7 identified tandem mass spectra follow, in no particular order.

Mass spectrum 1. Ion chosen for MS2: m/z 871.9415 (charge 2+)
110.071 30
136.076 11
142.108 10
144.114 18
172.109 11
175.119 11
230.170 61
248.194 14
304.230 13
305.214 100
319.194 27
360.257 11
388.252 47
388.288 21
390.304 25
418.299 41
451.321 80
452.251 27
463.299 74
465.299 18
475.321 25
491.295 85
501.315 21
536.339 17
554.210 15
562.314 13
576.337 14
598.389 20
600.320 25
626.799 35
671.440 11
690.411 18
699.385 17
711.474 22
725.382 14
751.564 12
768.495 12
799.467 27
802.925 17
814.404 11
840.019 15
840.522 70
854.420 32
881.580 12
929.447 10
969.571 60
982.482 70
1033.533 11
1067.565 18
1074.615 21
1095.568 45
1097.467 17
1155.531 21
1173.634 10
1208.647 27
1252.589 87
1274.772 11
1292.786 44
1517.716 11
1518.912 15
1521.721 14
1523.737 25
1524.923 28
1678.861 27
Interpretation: [+304.2071]-WPPEDDVC[+45.9877]K[+304.2071], 90%
Organism: Mus musculus
Fragment annotation: 305.214 -> cleaved tag, 451.321 -> y1, 463.299 -> a1, 491.295 -> b1, 554.210 -> int. PPEDD, 600.320 -> y2, 626.799 -> y8^2, 699.385 -> y3, 814.404 -> y4, 929.447 -> y5, 1155.531 -> y7, 1252.589 -> y8

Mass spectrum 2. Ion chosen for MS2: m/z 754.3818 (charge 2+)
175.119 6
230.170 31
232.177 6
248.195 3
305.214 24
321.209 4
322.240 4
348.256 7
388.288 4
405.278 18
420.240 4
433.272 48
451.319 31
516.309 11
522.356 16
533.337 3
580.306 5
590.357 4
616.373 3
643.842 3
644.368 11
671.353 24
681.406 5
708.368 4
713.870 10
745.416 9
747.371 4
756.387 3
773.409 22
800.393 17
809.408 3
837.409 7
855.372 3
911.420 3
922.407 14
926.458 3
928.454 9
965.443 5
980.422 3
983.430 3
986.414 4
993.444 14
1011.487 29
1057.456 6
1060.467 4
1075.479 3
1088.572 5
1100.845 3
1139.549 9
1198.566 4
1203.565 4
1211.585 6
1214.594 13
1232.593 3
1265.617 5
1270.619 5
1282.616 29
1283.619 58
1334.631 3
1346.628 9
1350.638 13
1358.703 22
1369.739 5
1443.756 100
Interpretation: [+304.2071]-QM[+15.9949]QEC[+45.9877]AK[+304.2071], 90%
Fragment annotation: 305.214 -> cleaved tag, 405.278 -> a1, 433.272 -> b1, 451.319 -> y1, 516.309 -> b2-CH4SO, 522.356 -> y2, 580.306 -> b2, 644.368 -> b3-CH4SO, 671.353 -> y3, 708.368 -> b3, 773.409 -> b4-CH4SO, 800.393 -> y4, 809.408 -> a4, 837.409 -> b4, 911.420 -> y5-NH3, 922.407 -> b5-CH4SO, 928.454 -> y5, 986.414 -> b5, 993.444 -> b6-CH4SO, 1011.487 -> y6-CH4SO, 1075.479 -> y6

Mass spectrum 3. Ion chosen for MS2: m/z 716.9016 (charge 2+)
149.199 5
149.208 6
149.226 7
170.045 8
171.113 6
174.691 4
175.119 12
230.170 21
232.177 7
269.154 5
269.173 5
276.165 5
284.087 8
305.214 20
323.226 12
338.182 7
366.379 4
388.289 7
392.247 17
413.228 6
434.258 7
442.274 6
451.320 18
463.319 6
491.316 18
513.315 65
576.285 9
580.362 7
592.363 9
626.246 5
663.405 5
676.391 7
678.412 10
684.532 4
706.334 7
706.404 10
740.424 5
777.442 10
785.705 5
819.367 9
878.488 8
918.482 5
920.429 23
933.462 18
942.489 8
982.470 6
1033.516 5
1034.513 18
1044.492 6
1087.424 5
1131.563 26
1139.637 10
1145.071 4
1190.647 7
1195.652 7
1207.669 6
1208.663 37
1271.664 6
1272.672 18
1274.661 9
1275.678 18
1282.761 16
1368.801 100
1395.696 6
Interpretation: (tmtpro)-SVTNM(ox)EK(tmtpro), 90%
Modified residues: a TMTpro tag on the N-terminus, oxidation on M5 and a TMTpro tag on K7
Chemical formula: C48[13C]14H107N11[15N]4O20S
Intensity explained: 20%
Fragment annotation: 305.214 -> cleaved tag, 392.247 -> b1, 451.320 -> y1, 463.319 -> a2, 491.316 -> b2, 580.362 -> y2, 592.363 -> b3, 663.405 -> y3-CH4SO, 678.412 -> a4, 706.404 -> b4, 777.442 -> y4-CH4SO, 878.488 -> y5-CH4SO, 918.482 -> b6-CH4SO, 942.489 -> y5

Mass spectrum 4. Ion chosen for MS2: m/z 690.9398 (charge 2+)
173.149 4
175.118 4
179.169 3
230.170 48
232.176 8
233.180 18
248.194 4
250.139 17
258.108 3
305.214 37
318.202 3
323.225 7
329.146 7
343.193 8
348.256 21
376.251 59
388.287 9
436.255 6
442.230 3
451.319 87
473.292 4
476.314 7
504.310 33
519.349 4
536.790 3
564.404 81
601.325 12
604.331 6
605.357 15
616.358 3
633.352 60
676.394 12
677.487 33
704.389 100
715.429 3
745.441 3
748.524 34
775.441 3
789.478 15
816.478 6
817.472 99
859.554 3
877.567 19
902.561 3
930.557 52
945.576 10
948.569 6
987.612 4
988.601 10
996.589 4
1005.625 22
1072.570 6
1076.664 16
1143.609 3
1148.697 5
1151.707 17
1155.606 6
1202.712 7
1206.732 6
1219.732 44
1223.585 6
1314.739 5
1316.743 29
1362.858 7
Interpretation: (tmtpro)-AQEAILK(tmtpro), 99%
Modified residues: a TMTpro tag on the N-terminus and a TMTpro tag on K7
Chemical formula: C50[13C]14H111N11[15N]4O17
Intensity explained: 69%
Organism: Mus musculus
Fragment annotation: 258.108 -> int. QE, 305.214 -> cleaved tag, 329.146 -> int. QEA, 348.256 -> a1, 376.251 -> b1, 442.230 -> int. QEAI, 451.319 -> y1, 476.314 -> a2, 504.310 -> b2, 564.404 -> y2, 605.357 -> a3, 633.352 -> b3, 676.394 -> a4, 677.487 -> y3, 704.389 -> b4, 748.524 -> y4, 789.478 -> a5, 817.472 -> b5, 859.554 -> y5-H2O, 877.567 -> y5, 902.561 -> a6, 930.557 -> b6, 987.612 -> y6-H2O, 988.601 -> y6-NH3, 1005.625 -> y6

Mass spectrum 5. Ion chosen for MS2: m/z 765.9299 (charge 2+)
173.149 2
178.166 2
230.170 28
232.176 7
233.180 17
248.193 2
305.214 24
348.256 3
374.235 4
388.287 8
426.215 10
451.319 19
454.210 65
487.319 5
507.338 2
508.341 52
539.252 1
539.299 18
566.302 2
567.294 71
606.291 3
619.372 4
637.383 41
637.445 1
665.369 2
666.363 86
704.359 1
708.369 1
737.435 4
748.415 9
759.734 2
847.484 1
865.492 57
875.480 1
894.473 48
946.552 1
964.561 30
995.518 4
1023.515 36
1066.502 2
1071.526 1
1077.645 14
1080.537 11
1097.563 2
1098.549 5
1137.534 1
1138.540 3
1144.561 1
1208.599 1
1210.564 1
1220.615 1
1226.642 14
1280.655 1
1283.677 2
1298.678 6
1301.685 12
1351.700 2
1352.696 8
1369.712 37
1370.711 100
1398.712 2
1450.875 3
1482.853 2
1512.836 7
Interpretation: [+304.2071]-C[+45.9877]IVVEEGK[+304.2071], 90%
Organism: Mus musculus
Fragment annotation: 305.214 -> cleaved tag, 426.215 -> a1, 451.319 -> y1, 454.210 -> b1, 508.341 -> y2, 539.299 -> a2, 567.294 -> b2, 619.372 -> y3-H2O, 637.383 -> y3, 666.363 -> b3, 748.415 -> y4-H2O, 847.484 -> y5-H2O, 865.492 -> y5, 894.473 -> b5, 946.552 -> y6-H2O, 964.561 -> y6, 995.518 -> a6, 1023.515 -> b6, 1077.645 -> y7, 1080.537 -> b7

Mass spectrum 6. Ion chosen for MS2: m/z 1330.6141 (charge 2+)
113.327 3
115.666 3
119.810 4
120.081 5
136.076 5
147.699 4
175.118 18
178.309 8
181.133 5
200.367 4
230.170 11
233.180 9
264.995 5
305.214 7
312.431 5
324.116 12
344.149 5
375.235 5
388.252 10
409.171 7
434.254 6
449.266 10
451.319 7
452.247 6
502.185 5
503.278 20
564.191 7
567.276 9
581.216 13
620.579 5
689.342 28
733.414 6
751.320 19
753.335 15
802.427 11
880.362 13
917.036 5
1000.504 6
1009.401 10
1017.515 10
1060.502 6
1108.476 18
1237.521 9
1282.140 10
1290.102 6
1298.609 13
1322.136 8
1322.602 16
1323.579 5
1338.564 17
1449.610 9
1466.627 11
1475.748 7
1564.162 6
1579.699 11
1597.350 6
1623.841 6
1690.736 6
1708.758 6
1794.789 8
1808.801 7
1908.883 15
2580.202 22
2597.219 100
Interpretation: [+304.2071]-M[+15.9949]DADLSQLQTEVEEAVQEC[+45.9877]R, 90%
Organism: Mus musculus
Fragment annotation: 175.118 -> y1, 305.214 -> cleaved tag, 324.116 -> y2, 452.247 -> b1, 503.278 -> b2-CH4SO, 564.191 -> y4-NH3, 567.276 -> b2, 581.216 -> y4, 689.342 -> b4-CH4SO, 751.320 -> y6, 753.335 -> b4, 802.427 -> b5-CH4SO, 880.362 -> y7, 1009.401 -> y8, 1017.515 -> b7-CH4SO, 1108.476 -> y9, 1237.521 -> y10, 1298.609 -> precursor-CH4SO^2, 1338.564 -> y11, 1449.610 -> y12-NH3, 1466.627 -> y12, 1579.699 -> y13, 1690.736 -> y14-NH3, 1794.789 -> y15

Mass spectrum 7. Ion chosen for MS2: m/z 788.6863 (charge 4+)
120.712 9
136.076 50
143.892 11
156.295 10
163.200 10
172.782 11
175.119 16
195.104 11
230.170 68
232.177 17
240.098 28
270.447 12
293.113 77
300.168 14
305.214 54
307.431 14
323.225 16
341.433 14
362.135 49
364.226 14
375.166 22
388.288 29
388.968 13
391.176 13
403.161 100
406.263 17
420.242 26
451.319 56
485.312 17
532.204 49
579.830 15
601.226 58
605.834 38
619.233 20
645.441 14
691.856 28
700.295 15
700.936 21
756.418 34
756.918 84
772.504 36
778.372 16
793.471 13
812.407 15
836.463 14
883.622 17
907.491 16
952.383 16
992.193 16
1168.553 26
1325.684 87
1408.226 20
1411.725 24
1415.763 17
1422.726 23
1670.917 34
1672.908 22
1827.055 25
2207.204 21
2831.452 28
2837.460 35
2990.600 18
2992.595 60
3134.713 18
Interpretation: (tmtpro)-DEK(tmtpro)NDDGPSGQTSESLK(tmtpro)K(tmtpro), 99%
Modified residues: a TMTpro tag on the N-terminus, a TMTpro tag on K3, a TMTpro tag on K17 and a TMTpro tag on K18
Chemical formula: C109[13C]28H227N27[15N]8O47
Intensity explained: 21%
Organism: Mus musculus
Fragment annotation: 305.214 -> cleaved tag, 420.242 -> b1, 451.319 -> y1, 605.834 -> b5^2, 691.856 -> b7^2, 700.936 -> y7^2, 793.471 -> y9^2, 812.407 -> b10^2, 883.622 -> y2, 1325.684 -> b6, 1827.055 -> y12

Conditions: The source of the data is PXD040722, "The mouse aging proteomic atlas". Sample from Mus musculus. Proteolysis was carried out with trypsin. Instrument of acquisition: Orbitrap Fusion Lumos.